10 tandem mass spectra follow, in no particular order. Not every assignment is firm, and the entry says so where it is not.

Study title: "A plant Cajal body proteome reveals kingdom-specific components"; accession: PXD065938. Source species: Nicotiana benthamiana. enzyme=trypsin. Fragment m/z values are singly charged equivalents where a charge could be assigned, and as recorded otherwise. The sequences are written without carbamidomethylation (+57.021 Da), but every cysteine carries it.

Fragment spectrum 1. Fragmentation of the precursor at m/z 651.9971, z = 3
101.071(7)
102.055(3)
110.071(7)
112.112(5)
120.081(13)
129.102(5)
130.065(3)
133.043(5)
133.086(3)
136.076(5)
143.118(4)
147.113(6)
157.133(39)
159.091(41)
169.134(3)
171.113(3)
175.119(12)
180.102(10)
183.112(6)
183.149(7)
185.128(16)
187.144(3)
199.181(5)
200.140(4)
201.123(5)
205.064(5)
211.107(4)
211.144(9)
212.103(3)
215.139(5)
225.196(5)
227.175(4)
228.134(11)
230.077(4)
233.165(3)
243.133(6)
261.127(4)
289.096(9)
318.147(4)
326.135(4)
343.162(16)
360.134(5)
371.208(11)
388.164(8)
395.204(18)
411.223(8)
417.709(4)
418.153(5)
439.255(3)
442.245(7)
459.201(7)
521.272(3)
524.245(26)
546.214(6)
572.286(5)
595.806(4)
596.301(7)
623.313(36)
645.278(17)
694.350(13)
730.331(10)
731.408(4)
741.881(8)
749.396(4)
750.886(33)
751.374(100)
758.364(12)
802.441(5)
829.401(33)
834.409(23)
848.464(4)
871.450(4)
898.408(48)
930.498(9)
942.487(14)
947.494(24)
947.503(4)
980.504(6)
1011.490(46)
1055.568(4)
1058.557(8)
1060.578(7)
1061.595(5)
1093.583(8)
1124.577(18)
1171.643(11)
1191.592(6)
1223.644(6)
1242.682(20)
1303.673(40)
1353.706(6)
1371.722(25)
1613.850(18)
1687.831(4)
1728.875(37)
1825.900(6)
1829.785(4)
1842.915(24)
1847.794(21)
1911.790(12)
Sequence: none found

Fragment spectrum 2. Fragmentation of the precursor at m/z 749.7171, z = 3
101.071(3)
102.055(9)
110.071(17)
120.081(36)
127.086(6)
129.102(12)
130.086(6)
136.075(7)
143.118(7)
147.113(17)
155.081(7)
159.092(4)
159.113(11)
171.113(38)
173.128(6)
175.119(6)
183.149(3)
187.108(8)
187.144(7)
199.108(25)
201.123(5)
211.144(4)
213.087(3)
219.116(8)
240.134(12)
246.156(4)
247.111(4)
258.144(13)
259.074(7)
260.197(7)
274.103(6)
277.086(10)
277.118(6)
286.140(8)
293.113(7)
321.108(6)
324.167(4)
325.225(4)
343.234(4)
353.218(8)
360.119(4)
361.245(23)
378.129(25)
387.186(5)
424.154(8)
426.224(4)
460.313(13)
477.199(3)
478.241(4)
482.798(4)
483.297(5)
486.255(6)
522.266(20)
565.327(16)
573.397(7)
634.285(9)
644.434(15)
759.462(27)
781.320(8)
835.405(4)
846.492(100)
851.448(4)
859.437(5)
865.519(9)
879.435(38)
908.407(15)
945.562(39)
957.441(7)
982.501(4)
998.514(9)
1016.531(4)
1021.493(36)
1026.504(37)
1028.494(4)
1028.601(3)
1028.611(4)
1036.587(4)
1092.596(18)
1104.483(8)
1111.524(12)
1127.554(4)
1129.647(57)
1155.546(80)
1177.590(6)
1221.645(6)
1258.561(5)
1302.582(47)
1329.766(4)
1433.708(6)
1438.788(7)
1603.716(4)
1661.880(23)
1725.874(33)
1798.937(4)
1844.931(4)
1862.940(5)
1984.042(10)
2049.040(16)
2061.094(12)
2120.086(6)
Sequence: (+27.99)-TASVHPPYFEMISDAIVTLK
ID confidence: 35%
Could also be: TAS(+27.99)VHPPYFEMISDAIVTLK - 20%; none of these - 45%
Identified fragments for the first candidate:
- 102.06: a1+
- 110.07: immonium H
- 120.08: immonium F
- 129.10: y1-H2O+
- 130.09: y1-NH3+
- 136.08: immonium Y
- 147.11: y1+
- 240.13: internal ASV-H2O
- 258.14: internal ASV
- 260.20: y2+
- 274.10: internal SDA
- 324.17: internal SVH
- 343.23: y3-H2O+
- 361.25: y3+
- 387.19: b4+
- 460.31: y4+
- 573.40: y5+
- 634.29: internal PPYFE
- 644.43: y6+
- 759.46: y7+
- 846.49: y8+
- 1603.72: b14+

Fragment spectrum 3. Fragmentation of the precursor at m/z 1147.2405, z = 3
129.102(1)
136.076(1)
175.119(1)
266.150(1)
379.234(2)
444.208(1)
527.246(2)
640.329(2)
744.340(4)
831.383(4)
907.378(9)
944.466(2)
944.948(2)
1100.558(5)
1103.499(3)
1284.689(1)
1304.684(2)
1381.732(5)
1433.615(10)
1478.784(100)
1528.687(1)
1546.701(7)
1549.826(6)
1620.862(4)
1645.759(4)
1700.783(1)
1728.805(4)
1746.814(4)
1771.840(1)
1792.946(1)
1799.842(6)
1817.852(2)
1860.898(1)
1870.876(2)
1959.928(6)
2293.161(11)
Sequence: KADEN(+0.98)GGAYPVSNELVTAAAPPALGVLSPEDIDR via the M+2 peak
ID confidence: 90%
Identified fragments:
- 136.08: immonium Y
- 175.12: y1+
- 266.15: internal APP
- 379.23: internal PPAL
- 444.21: b4+
- 527.25: internal PVSNE
- 640.33: internal PVSNEL
- 831.38: y7+
- 907.38: b9+
- 944.47: y8+
- 944.95: b19++
- 1100.56: y10+
- 1103.50: b11+
- 1284.69: y12+
- 1381.73: y13+
- 1433.62: b14+
- 1478.78: y14+
- 1528.69: b15-H2O+
- 1546.70: b15+
- 1549.83: y15+
- 1620.86: y16+
- 1645.76: b16+
- 1728.81: b17-H2O+
- 1746.81: b17+
- 1792.95: y18+
- 1799.84: b18-H2O+
- 1817.85: b18+
- 1870.88: b19-H2O+
- 1959.93: b20+

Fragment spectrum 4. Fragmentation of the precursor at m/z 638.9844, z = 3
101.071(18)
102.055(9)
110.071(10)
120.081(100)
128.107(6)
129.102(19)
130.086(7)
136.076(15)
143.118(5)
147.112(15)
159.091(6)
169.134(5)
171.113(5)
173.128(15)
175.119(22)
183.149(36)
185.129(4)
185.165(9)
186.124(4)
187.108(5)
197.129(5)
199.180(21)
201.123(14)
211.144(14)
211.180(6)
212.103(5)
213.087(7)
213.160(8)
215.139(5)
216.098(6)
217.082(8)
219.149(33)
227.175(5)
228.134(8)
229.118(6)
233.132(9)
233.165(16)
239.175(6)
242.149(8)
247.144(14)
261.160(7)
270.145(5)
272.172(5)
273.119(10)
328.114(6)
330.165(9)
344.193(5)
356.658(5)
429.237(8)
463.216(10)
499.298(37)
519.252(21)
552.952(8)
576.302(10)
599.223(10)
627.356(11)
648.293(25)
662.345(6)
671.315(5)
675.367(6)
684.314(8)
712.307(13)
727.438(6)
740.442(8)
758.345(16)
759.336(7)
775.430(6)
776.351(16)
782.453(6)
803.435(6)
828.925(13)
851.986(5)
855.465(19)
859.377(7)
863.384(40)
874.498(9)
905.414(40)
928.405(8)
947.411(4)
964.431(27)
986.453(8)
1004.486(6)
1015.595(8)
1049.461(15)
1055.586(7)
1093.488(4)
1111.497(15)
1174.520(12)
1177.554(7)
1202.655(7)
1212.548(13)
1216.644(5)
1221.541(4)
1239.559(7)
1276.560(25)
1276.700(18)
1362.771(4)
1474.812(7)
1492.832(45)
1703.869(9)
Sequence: HEGM(+15.99)QIFSIDIQPGGLR via the M+1 peak
ID confidence: 90%
Identified fragments:
- 101.07: immonium Q
- 102.06: immonium E
- 110.07: immonium H
- 120.08: immonium F
- 175.12: y1+
- 212.10: internal PGG
- 228.13: internal GGL
- 356.66: b6++
- 429.24: internal SIDI
- 463.22: internal FSID
- 499.30: y5+
- 599.22: b5+
- 627.36: y6+
- 684.31: a6+
- 712.31: b6+
- 740.44: y7+
- 855.47: y8+
- 859.38: b7+
- 928.41: b8-H2O+
- 1055.59: y10+
- 1174.52: b10+
- 1202.66: y11+

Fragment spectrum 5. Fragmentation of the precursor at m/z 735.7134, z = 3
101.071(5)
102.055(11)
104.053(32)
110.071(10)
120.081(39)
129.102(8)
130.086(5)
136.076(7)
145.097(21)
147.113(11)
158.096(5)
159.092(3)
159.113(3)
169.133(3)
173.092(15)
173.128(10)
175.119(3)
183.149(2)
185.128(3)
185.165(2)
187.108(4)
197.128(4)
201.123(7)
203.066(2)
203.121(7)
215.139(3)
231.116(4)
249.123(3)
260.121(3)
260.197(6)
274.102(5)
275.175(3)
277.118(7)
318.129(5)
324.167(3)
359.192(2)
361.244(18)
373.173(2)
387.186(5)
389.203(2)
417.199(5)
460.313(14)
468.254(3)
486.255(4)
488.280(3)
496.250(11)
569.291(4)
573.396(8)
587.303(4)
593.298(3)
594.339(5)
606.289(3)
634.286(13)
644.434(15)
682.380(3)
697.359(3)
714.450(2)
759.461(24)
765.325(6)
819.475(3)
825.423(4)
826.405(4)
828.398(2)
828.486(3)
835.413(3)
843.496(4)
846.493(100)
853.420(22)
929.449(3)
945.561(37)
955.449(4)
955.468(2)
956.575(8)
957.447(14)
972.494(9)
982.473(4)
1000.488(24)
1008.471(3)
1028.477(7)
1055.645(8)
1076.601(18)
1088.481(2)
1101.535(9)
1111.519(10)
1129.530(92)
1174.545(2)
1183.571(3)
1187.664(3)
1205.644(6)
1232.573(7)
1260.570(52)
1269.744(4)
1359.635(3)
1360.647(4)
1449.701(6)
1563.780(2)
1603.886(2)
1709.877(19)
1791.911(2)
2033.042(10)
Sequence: TASVHPPYFEMVSDAIVTLK
ID confidence: 75%
Could also be: none of these - 25%
Identified fragments:
- 102.06: immonium E
- 104.05: immonium M
- 110.07: immonium H
- 120.08: immonium F
- 129.10: y1-H2O+
- 130.09: y1-NH3+
- 136.08: immonium Y
- 145.10: a2+
- 147.11: y1+
- 159.11: internal SV-CO
- 173.09: b2+
- 173.13: internal VT-CO
- 185.13: internal AI
- 187.11: internal SV
- 197.13: internal TL-H2O
- 201.12: internal VT
- 203.07: internal SD
- 203.12: internal MV-CO
- 215.14: internal TL
- 231.12: internal MV
- 249.12: internal FE-CO
- 260.12: b3+
- 260.20: y2+
- 274.10: internal SDA
- 277.12: internal FE
- 324.17: internal SVH
- 359.19: b4+
- 361.24: y3+
- 373.17: internal VSDA
- 387.19: internal SDAI
- 460.31: y4+
- 468.25: a5+
- 496.25: b5+
- 573.40: y5+
- 593.30: b6+
- 634.29: internal PPYFE
- 644.43: y6+
- 759.46: y7+
- 765.33: internal PPYFEM
- 825.42: a8+
- 828.49: y8-H2O+
- 835.41: b8-H2O+
- 846.49: y8+
- 853.42: b8+
- 945.56: y9+
- 972.49: a9+
- 982.47: b9-H2O+
- 1000.49: b9+
- 1076.60: y10+
- 1101.54: a10+
- 1111.52: b10-H2O+
- 1129.53: b10+
- 1205.64: y11+
- 1232.57: a11+
- 1260.57: b11+
- 1359.64: b12+
- 1360.65: b12+ iso1
- 1709.88: y15+
- 2033.04: y18+

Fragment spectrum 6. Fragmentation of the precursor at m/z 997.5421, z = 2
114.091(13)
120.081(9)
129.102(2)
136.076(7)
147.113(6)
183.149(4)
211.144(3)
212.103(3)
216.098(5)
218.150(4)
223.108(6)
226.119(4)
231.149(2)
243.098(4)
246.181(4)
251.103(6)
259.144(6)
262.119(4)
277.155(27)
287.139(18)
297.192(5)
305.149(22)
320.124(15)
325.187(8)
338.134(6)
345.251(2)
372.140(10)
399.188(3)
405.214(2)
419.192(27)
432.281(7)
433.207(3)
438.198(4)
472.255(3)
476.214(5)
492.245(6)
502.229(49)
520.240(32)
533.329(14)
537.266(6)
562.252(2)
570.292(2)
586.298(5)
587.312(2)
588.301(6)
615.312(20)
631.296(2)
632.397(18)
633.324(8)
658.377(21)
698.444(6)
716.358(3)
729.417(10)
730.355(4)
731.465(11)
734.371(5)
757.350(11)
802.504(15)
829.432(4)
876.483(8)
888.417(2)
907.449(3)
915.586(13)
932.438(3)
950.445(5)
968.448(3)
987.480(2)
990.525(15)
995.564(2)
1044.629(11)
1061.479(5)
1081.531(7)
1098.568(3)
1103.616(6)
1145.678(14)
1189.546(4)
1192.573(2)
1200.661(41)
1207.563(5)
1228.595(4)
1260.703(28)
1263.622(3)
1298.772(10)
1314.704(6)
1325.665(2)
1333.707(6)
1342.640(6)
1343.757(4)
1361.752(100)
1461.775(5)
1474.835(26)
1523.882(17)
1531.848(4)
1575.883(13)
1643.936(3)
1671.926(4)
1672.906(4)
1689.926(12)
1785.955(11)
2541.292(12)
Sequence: (+42.01)-VYNTLTDTELAVVTSVVK
ID confidence: 80%
Could also be: none of these - 20%
Identified fragments:
- 114.09: a1+
- 129.10: y1-H2O+
- 136.08: immonium Y
- 147.11: y1+
- 216.10: internal NT
- 246.18: y2+
- 277.16: a2+
- 287.14: b2-H2O+
- 305.15: b2+
- 345.25: y3+
- 419.19: b3+
- 432.28: y4+
- 492.25: a4+
- 502.23: b4-H2O+
- 520.24: b4+
- 533.33: y5+
- 615.31: b5-H2O+
- 632.40: y6+
- 633.32: b5+
- 716.36: b6-H2O+
- 731.47: y7+
- 734.37: b6+
- 802.50: y8+
- 915.59: y9+
- 932.44: b8-H2O+
- 950.45: b8+
- 1044.63: y10+
- 1061.48: b9-H2O+
- 1145.68: y11+
- 1192.57: b10+
- 1260.70: y12+
- 1361.75: y13+
- 1474.84: y14+
- 1575.88: y15+
- 1671.93: y16-H2O+
- 1672.91: y16-NH3+
- 1689.93: y16+

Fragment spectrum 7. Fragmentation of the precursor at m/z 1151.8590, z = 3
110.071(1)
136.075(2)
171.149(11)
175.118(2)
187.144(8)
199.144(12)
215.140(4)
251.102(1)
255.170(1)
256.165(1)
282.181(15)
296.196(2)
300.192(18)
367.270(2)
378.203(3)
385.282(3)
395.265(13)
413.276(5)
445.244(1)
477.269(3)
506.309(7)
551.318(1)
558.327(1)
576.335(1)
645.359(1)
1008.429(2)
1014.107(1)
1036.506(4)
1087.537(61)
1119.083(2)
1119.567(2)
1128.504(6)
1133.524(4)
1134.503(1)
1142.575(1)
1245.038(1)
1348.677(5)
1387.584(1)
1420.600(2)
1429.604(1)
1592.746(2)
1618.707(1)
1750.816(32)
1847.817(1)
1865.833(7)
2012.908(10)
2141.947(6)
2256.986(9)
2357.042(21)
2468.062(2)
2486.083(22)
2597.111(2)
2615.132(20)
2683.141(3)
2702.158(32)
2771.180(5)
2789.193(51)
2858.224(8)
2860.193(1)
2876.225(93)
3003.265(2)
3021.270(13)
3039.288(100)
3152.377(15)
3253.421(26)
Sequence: VVTIYSSSEETNEFDGTEDRVCPSQDALFR via the M+2 peak
ID confidence: 99%
Identified fragments:
- 136.08: immonium Y
- 171.15: a2+
- 175.12: y1+
- 187.14: internal TI-CO
- 199.14: b2+
- 215.14: internal TI
- 251.10: internal YS
- 282.18: b3-H2O+
- 300.19: b3+
- 378.20: internal TIY
- 385.28: a4+
- 395.27: b4-H2O+
- 413.28: b4+
- 477.27: internal VTIY
- 506.31: y4+
- 558.33: b5-H2O+
- 576.34: b5+
- 645.36: b6-H2O+
- 1128.50: y19++
- 1348.68: y11+
- 1429.60: y25-H2O++
- 1592.75: y13+
- 1618.71: y28-NH3++
- 1750.82: y15+
- 1847.82: y16-H2O+
- 1865.83: y16+
- 2012.91: y17+
- 2141.95: y18+
- 2357.04: y20+
- 2468.06: y21-H2O+
- 2486.08: y21+
- 2597.11: y22-H2O+
- 2615.13: y22+
- 2702.16: y23+
- 2771.18: y24-H2O+
- 2789.19: y24+
- 2858.22: y25-H2O+
- 2876.23: y25+
- 3021.27: y26-H2O+
- 3039.29: y26+
- 3152.38: y27+
- 3253.42: y28+

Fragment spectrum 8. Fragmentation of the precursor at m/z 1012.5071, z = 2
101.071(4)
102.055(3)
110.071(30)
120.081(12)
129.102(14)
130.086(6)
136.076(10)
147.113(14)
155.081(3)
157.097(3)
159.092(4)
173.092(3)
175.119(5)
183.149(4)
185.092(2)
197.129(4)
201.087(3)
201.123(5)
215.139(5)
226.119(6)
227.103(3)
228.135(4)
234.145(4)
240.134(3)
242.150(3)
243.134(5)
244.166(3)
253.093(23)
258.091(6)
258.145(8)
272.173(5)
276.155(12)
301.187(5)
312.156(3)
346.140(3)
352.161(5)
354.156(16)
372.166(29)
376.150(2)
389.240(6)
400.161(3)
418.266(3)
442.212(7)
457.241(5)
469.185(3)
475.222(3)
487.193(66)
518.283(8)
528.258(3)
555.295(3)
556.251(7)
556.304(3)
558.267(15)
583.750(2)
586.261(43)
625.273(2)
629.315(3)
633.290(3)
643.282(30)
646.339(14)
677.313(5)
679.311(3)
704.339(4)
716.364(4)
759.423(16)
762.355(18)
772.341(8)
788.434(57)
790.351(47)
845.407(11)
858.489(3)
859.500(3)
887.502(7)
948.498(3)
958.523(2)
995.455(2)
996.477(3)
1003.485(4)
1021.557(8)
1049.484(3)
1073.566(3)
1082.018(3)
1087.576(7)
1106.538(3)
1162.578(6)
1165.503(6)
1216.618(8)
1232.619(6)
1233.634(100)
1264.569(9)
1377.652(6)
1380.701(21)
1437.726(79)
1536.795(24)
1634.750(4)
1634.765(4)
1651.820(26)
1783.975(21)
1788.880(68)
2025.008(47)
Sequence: SFHDVGFPDYVIQEIEK via the M+1 peak
ID confidence: 90%
Identified fragments:
- 101.07: immonium Q
- 102.06: immonium E
- 110.07: immonium H
- 120.08: immonium F
- 129.10: y1-H2O+
- 130.09: y1-NH3+
- 136.08: immonium Y
- 147.11: y1+
- 157.10: internal VG
- 215.14: internal EI-CO
- 242.15: internal IQ
- 243.13: internal EI
- 253.09: internal HD
- 258.15: y2-H2O+
- 276.16: y2+
- 352.16: internal HDV
- 354.16: b3-H2O+
- 372.17: b3+
- 376.15: internal PDY
- 389.24: y3+
- 400.16: internal FHD
- 469.19: b4-H2O+
- 487.19: b4+
- 518.28: y4+
- 558.27: a5+
- 586.26: b5+
- 625.27: b6-H2O+
- 629.32: y5-NH3+
- 643.28: b6+
- 646.34: y5+
- 716.36: internal PDYVIQ
- 759.42: y6+
- 762.36: a7+
- 772.34: b7-H2O+
- 790.35: b7+
- 858.49: y7+
- 859.50: y7+ iso1
- 1003.49: prec-NH3++
- 1021.56: y8+
- 1165.50: b10+
- 1216.62: y10-NH3+
- 1233.63: y10+
- 1264.57: b11+
- 1377.65: b12+
- 1380.70: y11+
- 1437.73: y12+
- 1536.80: y13+
- 1634.75: b14+
- 1651.82: y14+
- 1788.88: y15+

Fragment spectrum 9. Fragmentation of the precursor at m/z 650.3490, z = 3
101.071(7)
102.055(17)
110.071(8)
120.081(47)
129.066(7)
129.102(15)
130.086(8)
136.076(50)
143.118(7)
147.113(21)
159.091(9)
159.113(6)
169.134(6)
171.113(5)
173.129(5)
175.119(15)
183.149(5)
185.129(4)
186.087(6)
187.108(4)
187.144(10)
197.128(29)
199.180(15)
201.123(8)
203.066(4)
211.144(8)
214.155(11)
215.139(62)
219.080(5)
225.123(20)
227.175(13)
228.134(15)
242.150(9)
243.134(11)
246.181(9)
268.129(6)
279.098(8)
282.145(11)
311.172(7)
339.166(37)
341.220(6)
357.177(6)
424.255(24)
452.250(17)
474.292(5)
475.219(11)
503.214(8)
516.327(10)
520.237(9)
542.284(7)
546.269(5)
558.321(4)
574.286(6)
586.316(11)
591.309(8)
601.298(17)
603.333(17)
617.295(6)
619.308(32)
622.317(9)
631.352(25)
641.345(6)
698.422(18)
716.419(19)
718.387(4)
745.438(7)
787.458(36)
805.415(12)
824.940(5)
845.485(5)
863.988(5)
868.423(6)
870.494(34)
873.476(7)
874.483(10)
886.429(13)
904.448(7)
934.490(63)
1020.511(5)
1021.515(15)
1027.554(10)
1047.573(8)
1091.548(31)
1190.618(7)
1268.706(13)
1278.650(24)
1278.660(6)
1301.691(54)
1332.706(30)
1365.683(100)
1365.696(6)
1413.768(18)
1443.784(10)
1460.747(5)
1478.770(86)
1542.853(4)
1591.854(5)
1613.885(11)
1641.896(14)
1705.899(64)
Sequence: ELGGLLSSVAM(+15.99)EIDNVRK via the M+2 peak
ID confidence: 99%
Identified fragments:
- 102.06: a1+
- 129.10: y1-H2O+
- 130.09: y1-NH3+
- 147.11: y1+
- 215.14: a2+
- 225.12: b2-H2O+
- 243.13: b2+
- 282.15: b3-H2O+
- 339.17: b4-H2O+
- 357.18: b4+
- 452.25: b5-H2O+
- 516.33: y4+
- 631.35: y5+
- 873.48: y7+
- 874.48: y7+ iso1
- 1020.51: y8+
- 1021.52: y8+ iso1
- 1027.55: y9-CH4SO+
- 1091.55: y9+
- 1190.62: y10+
- 1413.77: y13-CH4SO+
- 1460.75: y13-NH3+

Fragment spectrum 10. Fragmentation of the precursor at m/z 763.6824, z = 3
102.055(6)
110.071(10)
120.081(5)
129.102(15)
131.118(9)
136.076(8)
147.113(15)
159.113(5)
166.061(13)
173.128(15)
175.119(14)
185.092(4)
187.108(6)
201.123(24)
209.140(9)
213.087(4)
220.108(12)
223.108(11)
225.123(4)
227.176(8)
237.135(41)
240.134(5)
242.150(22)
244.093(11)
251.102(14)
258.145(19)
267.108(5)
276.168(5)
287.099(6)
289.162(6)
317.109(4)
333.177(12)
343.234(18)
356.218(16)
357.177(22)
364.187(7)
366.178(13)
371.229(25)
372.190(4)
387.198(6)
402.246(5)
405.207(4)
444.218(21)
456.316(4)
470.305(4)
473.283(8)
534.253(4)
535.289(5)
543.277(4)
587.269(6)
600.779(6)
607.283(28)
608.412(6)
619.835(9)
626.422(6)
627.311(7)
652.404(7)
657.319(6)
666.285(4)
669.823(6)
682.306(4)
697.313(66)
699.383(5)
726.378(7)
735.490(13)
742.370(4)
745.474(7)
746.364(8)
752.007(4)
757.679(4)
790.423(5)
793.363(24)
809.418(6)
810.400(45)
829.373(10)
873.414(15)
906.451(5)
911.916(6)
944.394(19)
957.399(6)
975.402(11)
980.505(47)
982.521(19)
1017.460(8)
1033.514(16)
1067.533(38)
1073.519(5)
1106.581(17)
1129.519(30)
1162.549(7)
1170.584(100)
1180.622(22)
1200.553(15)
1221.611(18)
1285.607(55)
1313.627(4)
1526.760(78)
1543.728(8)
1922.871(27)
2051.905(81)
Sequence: VHETYDTELAGKDFAYDGEK via the M+1 peak
ID confidence: 99%
Identified fragments:
- 102.06: immonium E
- 110.07: immonium H
- 120.08: immonium F
- 129.10: y1-H2O+
- 136.08: immonium Y
- 147.11: y1+
- 209.14: a2+
- 237.14: b2+
- 242.15: internal LAG
- 258.15: y2-H2O+
- 333.18: y3+
- 366.18: b3+
- 372.19: internal AGKD
- 600.78: y11++
- 657.32: y12++
- 682.31: y6+
- 757.68: prec-NH3+++
- 829.37: y7+
- 911.92: b16-H2O++
- 944.39: y8+
- 957.40: b8-H2O+
- 975.40: b8+
- 1017.46: y18-H2O++
- 1129.52: y10+
- 1200.55: y11+
- 1313.63: y12+
- 1543.73: y14+
- 1922.87: y17+
- 2051.91: y18+